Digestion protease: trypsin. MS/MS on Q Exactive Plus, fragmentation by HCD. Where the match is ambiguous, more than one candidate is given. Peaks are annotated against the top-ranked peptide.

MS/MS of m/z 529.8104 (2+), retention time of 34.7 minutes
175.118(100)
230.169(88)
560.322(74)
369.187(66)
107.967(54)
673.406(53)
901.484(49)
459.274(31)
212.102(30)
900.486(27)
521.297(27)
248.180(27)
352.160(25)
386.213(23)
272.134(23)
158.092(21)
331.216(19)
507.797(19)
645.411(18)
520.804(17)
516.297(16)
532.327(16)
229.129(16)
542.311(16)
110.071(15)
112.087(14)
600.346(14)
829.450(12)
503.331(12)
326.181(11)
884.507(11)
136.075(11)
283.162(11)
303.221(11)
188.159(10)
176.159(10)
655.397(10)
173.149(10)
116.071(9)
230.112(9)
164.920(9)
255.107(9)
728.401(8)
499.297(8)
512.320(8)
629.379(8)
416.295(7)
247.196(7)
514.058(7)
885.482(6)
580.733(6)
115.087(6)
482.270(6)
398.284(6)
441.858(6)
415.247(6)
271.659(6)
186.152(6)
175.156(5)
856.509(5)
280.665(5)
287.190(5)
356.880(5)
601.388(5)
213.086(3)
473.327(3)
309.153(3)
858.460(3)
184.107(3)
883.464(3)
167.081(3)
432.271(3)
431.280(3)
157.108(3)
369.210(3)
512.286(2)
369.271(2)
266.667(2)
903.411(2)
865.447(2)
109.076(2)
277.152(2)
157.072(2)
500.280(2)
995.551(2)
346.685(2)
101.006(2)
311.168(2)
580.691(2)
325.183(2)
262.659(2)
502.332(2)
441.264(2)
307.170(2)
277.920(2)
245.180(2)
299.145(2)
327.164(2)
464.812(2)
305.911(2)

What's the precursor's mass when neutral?
The value is 1057.606 Da, the product of (m/z − 1.00728) and 2.

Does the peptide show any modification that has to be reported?
Yes (a TMT 6/10/11-plex tag on the N-terminus).

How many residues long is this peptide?
Number of residues: 7.

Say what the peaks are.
[(175.118, "y1"), (386.213, "y3"), (499.297, "y4"), (600.346, "y5"), (728.401, "y6"), (331.216, "b1"), (459.274, "b2"), (560.322, "b3"), (673.406, "b4"), (884.507, "b6"), (157.108, "y1-H2O"), (158.092, "y1-NH3"), (272.134, "y2-NH3"), (369.187, "y3-NH3"), (482.270, "y4-NH3"), (441.264, "b2-H2O"), (542.311, "b3-H2O"), (655.397, "b4-H2O"), (303.221, "a1"), (431.280, "a2"), (532.327, "a3"), (645.411, "a4"), (856.509, "a6"), (520.804, "p-H2O^2"), (521.297, "p-NH3^2"), (184.107, "int(PN-CO)"), (212.102, "int(PN)"), (230.112, "int(QT)"), (325.183, "int(LPN)"), (112.087, "imm R-NH3"), (230.169, "tag ion")]

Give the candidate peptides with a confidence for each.
- [TMT6plex]-TQTLPNR (0.90)

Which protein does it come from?
Rho GTPase-activating protein 25 (Arhgap25, Q8BYW1), residues 441 to 447.